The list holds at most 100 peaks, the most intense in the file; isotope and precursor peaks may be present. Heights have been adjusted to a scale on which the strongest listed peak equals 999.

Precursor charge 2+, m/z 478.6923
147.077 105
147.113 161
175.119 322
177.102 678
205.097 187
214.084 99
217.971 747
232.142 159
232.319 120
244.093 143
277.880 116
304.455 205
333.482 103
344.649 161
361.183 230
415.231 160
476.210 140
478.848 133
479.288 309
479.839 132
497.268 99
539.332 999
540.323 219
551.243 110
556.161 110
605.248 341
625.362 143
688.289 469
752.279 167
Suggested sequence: GFM(ox)EDEGR 0.99
Precursor error: -0.5 ppm
Explained intensity: 36%
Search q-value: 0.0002
From protein: General transcription factor 3C polypeptide 1 (GTF3C1, Q12789)
Ion assignments: {"175.119": "y1", "177.102": "a2", "205.097": "b2", "232.142": "y2", "361.183": "y3", "476.210": "y4", "605.248": "y5", "688.289": "y6-CH4SO"}

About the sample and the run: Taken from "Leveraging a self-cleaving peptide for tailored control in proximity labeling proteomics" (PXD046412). The sample material stems from Homo sapiens. The sample: material: cells; extract: streptavidin pull-down of biotinylated proteins. Enzyme: trypsin. The instrument used was Q Exactive HF. These are deconvoluted peaks, so an ion of higher charge, the precursor included, can appear at its 1+ m/z.